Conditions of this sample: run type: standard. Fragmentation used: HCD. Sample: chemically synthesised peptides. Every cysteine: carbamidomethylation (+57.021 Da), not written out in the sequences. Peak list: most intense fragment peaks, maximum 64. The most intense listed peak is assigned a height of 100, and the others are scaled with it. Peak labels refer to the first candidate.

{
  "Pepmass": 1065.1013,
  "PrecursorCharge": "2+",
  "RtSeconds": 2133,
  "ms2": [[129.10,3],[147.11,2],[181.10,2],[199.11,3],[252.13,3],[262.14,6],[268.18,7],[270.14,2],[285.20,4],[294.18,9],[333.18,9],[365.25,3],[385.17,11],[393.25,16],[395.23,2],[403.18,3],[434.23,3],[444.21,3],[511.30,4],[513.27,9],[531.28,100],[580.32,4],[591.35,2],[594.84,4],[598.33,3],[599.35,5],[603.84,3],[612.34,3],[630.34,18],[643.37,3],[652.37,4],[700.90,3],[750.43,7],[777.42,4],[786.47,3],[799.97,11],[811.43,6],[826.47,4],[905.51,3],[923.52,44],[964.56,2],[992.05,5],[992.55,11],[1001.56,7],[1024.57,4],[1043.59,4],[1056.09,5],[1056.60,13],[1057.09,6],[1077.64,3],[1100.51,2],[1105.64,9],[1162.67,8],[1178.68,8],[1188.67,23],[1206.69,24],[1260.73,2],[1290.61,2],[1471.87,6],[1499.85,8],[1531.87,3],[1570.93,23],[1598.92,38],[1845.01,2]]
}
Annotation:
147.11: y1 +K
262.14: y2 +D
333.18: y3 +A
434.23: y4 +T
531.28: y5 +P
630.34: y6 +V
826.47: y8 +PV
923.52: y9 +P
1024.57: y10 +T
1531.87: y15
1845.01: y18 +PES
285.20: b2 +KR
511.30: b4 +PE
598.33: b5 +S
992.55: b9
1105.64: b10 +L
1206.69: b11 +T
603.84: b11 2+
652.37: b12 2+ +P
700.90: b13 2+ +P
1499.85: b14 +V
750.43: b14 2+
1598.92: b15 +V
799.97: b15 2+
992.05: b19 2+
129.10: y1-H2O
513.27: y5-H2O
612.34: y6-H2O
905.51: y9-H2O
268.18: b2-NH3
580.32: b5-H2O
1188.67: b11-H2O
594.84: b11-H2O 2+
643.37: b12-H2O 2+
964.56: a9
1077.64: a10
1471.87: a14
1570.93: a15
1056.09: precursor-H2O 2+
1056.60: precursor-NH3 2+
181.10: internal TP-H2O
199.11: internal TP
252.13: internal PTA-H2O
270.14: internal PTA
294.18: internal PPV
385.17: internal PTAD
393.25: internal PPVV
395.23: internal PPSI
591.35: internal PPVVPT
Peptide call: KRPESPPSILTPPVVPTADK
Conf.: 99%
Elemental formula: C96H161N25O29 | Calculated mass: 2128.1892 Da | Bonds covered: 14 of 19 | Measured neutral mass: 2128.188 Da | Order not shown by the fragments: K1-R2, P3-E4, P6-I9